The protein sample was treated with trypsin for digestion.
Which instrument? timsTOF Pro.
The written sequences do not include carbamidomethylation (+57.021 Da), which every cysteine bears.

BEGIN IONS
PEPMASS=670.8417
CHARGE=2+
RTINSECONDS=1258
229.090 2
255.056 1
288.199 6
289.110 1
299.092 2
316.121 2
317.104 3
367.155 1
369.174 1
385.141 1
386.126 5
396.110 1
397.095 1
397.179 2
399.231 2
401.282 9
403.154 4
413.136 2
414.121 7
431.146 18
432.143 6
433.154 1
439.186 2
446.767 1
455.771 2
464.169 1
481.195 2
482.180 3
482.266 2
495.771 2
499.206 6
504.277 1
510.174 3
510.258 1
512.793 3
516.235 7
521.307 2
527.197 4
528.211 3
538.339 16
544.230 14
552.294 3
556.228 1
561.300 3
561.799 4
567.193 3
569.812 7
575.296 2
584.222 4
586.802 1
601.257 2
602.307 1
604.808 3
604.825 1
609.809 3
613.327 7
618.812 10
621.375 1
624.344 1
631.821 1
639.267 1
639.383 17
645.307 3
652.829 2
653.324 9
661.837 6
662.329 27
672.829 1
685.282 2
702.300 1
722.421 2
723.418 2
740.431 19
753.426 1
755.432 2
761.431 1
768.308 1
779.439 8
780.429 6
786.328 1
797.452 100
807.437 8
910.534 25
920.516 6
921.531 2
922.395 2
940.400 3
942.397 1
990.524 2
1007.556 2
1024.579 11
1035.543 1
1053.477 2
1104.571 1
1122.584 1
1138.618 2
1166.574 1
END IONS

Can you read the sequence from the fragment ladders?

Given a precursor m/z of 670.8417 and a charge of 2+, the neutral mass equals 1339.669 Da.

Reading the y ions from the C-terminus, with water plus a proton (19.018) as the start:
y2 288.199: +269.181 = possibly L/I + R
y3 401.282: +113.083 = L/I
y4 538.339: +137.057 = H
y5 639.383: +101.044 = T
y6 740.431: +101.048 = T
y7 797.452: +57.021 = G
y8 910.534: +113.082 = L/I
y9 1024.579: +114.045 = N
y10 1138.618: +114.039 = N
MH+ exceeds the last y ion by 202.06, corresponding to possibly A + M, or D + S

b ions read from the N-terminal end; the starting point is a proton (1.007):
b(n) 317.104: +316.097 = an unresolved gap
b(n) 431.146: +114.042 = N
b(n) 544.230: +113.084 = L/I
b(n) 702.300: +158.070 = possibly A + S, or G + T
b(n) 940.400: +238.100 = possibly H + T
b(n) 1053.477: +113.077 = L/I
b(n) 1166.574: +113.097 = L/I
The gap from the last b ion to the whole peptide (MH+, less water) is 156.09, which corresponds to R

These steps get as far as [gap 202.06]NNLGTTHLLR, leaving the gaps open. L is written for L/I.

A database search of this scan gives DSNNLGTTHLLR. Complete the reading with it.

202.06: DS, 202.059 by calculation
The whole peptide comes to 1339.684 Da, against 1339.669 measured.

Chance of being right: 99%
Peak assignments:
- 288.20: y2+
- 401.28: y3+
- 538.34: y4+
- 639.38: y5+
- 740.43: y6+
- 797.45: y7+
- 399.23: y7++
- 910.53: y8+
- 455.77: y8++
- 1024.58: y9+
- 512.79: y9++
- 1138.62: y10+
- 569.81: y10++
- 613.33: y11++
- 317.10: b3+
- 431.15: b4+
- 544.23: b5+
- 702.30: b7+
- 940.40: b9+
- 1053.48: b10+
- 1166.57: b11+
- 521.31: y4-NH3+
- 621.38: y5-H2O+
- 722.42: y6-H2O+
- 779.44: y7-H2O+
- 780.43: y7-NH3+
- 446.77: y8-H2O++
- 1007.56: y9-NH3+
- 504.28: y9-NH3++
- 561.30: y10-NH3++
- 299.09: b3-H2O+
- 413.14: b4-H2O+
- 414.12: b4-NH3+
- 584.22: b6-NH3+
- 922.40: b9-H2O+
- 289.11: a3+
- 403.15: a4+
- 516.24: a5+
- 661.84: precursor-H2O++
- 662.33: precursor-NH3++
- 229.09: int. NN
- 316.12: int. SNN
- 397.18: int. GTTH
- 561.80: y10-NH3++ isotope